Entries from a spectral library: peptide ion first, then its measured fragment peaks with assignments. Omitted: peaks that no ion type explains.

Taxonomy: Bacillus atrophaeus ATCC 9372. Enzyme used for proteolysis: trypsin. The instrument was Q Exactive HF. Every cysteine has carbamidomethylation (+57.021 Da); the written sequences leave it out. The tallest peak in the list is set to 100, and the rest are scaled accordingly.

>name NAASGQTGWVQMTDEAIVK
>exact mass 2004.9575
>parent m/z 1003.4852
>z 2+
1477.701 : 61 <y13+>
1376.666 : 100 <y12+>
1133.573 : 94 <y10+>
1034.502 : 59 <y9+>
954.416 : 36 <b10-H2O+>
906.447 : 65 <y8+>
775.419 : 51 <y7+>
344.151 : 34 <b4+>
257.124 : 42 <b3+>
186.086 : 60 <b2+>
147.112 : 34 <y1+>
Est. probability: 99%